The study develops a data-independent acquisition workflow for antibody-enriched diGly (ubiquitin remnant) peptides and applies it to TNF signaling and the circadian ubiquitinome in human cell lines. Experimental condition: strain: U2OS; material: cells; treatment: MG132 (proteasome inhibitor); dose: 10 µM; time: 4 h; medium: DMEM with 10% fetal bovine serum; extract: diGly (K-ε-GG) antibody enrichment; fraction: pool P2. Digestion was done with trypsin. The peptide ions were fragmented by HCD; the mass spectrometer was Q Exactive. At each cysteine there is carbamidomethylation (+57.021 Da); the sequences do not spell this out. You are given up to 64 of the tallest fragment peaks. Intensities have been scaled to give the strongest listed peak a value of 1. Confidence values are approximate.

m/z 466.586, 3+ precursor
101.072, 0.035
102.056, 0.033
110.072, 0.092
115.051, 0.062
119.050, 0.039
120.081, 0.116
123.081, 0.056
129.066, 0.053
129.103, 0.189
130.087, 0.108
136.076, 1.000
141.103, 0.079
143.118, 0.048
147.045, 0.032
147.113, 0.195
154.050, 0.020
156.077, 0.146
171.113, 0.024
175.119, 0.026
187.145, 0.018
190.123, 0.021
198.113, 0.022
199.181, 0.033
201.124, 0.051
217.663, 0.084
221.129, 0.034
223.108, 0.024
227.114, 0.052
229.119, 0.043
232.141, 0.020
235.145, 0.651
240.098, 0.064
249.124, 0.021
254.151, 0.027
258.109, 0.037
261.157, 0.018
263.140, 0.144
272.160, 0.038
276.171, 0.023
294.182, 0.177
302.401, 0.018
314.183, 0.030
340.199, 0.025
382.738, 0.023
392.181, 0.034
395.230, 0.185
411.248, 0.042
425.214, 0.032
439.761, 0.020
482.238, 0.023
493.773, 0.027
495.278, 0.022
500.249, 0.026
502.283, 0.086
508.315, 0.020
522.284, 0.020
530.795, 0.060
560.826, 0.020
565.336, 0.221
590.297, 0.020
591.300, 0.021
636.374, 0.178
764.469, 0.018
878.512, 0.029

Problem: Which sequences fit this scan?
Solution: YVEQK[GG]AGITFK
Estimated confidence: confident

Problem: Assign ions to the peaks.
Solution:
m/z 147.113: y1
m/z 294.182: y2
m/z 395.230: y3
m/z 508.315: y4
m/z 565.336: y5
m/z 636.374: y6
m/z 878.512: y7
m/z 439.761: y7 2+
m/z 263.140: b2
m/z 392.181: b3
m/z 129.103: y1-H2O
m/z 130.087: y1-NH3
m/z 276.171: y2-H2O
m/z 495.278: y8-NH3 2+
m/z 235.145: a2
m/z 129.066: int AG
m/z 143.118: int GI-CO
m/z 171.113: int GI
m/z 201.124: int VE-CO
m/z 221.129: int TF-CO
m/z 229.119: int VE
m/z 240.098: int EQ-H2O
m/z 249.124: int TF
m/z 254.151: int GIT-H2O
m/z 258.109: int EQ
m/z 272.160: int GIT
m/z 314.183: int K[GG]A
m/z 482.238: int EQK[GG]-H2O
m/z 500.249: int EQK[GG]
m/z 101.072: Q immonium
m/z 102.056: E immonium
m/z 120.081: F immonium
m/z 136.076: Y immonium